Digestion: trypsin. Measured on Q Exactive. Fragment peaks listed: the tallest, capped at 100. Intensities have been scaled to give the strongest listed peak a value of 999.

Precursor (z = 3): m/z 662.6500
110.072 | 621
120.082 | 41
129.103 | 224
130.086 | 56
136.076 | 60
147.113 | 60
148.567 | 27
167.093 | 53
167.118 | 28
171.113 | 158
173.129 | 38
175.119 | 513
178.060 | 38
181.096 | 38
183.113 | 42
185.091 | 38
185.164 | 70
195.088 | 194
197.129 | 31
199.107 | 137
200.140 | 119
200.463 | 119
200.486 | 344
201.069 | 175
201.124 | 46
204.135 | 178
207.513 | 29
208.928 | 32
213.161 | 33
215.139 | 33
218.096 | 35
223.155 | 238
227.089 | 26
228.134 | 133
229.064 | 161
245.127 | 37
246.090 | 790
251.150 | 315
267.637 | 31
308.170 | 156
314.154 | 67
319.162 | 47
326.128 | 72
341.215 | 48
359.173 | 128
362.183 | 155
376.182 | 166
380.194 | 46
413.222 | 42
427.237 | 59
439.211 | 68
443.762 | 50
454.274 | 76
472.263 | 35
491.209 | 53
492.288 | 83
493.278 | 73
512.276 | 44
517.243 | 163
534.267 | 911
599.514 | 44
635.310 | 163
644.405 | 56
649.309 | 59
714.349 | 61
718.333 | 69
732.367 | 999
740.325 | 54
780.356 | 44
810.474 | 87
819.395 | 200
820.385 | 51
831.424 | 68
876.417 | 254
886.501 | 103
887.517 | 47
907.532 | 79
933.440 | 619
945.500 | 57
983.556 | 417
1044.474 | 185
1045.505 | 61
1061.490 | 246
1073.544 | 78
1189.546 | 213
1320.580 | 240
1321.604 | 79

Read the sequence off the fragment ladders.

Since the precursor at m/z 662.6500 has charge 3+, its neutral mass is 1984.928 Da.

y series | from C-terminus | start H2O + H+ (19.018):
y1 175.119: +156.101 = R
y? 534.267: +359.148 = an open gap
y? 635.310: +101.043 = T
y? 732.367: +97.057 = P
y? 819.395: +87.028 = S
y? 876.417: +57.022 = G
y? 933.440: +57.023 = G
y? 1061.490: +128.050 = Q
y? 1189.546: +128.056 = Q
y? 1320.580: +131.034 = M
Taking the last y ion from MH+ leaves 665.36 = an open gap

In the b series, reading runs from the N-terminus and begins at a proton (1.007):
b2 246.090: +245.083 = a mass that would fit M + N
b3 359.173: +113.083 = L/I
b4 472.263: +113.090 = L/I

Across the two ladders, b 472.263 to the complement of y 1320.580: 194.10 = a mass that would fit G + H, or P + P

Result: [245.083 Da]LL[194.10 Da]MQQGGSPT[359.148 Da]R, incomplete where a mass is shown. L stands for leucine or isoleucine, which have the same mass.

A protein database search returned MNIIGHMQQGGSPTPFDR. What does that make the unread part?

245.083 = MN (calculated 245.083)
194.10 = GH (calculated 194.080)
359.148 = PFD (calculated 359.148)
Whole peptide: calculated 1984.925 Da, measured 1984.928.

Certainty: 99%
Assignments: 175.119 -> y1 +R, 534.267 -> y4 +PFD, 267.637 -> y4++, 635.310 -> y5 +T, 732.367 -> y6 +P, 819.395 -> y7 +S, 876.417 -> y8 +G, 933.440 -> y9 +G, 1061.490 -> y10 +Q, 1189.546 -> y11 +Q, 1320.580 -> y12 +M, 246.090 -> b2 +MN, 359.173 -> b3 +I, 472.263 -> b4 +I, 517.243 -> y4-NH3, 714.349 -> y6-H2O, 1044.474 -> y10-NH3, 229.064 -> b2-NH3, 649.309 -> b6-NH3, 780.356 -> b7-NH3, 718.333 -> b14-NH3++, 218.096 -> a2, 167.093 -> internal-GH-CO, 171.113 -> internal-IG, 181.096 -> internal-PT-H2O, 185.091 -> internal-SP, 195.088 -> internal-GH, 199.107 -> internal-PT, 200.140 -> internal-NI-CO, 228.134 -> internal-NI, 245.127 -> internal-PF, 308.170 -> internal-IGH, 326.128 -> internal-GHM, 341.215 -> internal-NII, 439.211 -> internal-IGHM, 110.072 -> immonium H, 120.082 -> immonium F